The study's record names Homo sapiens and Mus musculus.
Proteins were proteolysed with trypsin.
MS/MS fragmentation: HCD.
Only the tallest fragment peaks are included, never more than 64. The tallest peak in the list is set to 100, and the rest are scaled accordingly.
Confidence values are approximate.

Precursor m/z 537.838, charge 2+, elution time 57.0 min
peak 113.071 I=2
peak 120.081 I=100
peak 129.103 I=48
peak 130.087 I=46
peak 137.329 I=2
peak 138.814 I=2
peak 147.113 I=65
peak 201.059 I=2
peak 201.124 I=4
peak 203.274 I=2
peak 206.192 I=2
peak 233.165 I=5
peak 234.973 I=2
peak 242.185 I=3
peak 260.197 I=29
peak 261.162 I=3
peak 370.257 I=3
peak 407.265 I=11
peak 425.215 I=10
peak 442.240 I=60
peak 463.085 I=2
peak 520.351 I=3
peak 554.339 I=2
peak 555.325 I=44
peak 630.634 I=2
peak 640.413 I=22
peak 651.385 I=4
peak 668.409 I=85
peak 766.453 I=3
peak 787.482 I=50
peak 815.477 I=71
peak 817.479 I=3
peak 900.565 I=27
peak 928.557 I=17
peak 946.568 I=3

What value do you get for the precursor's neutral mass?
It comes to 1073.661 Da, via (m/z − 1.00728) × 2.

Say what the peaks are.
120.081 [imm. F], 129.103 [y1-18], 130.087 [y1-17], 147.113 [y1], 233.165 [internal-LF-28], 242.185 [y2-18], 260.197 [y2], 261.162 [internal-LF], 407.265 [y3], 425.215 [b4-17], 442.240 [b4], 520.351 [y4], 555.325 [b5], 640.413 [a6], 651.385 [b6-17], 668.409 [b6], 787.482 [a7], 815.477 [b7], 900.565 [a8], 928.557 [b8]

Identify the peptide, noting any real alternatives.
RGLDLLFLK [0.99]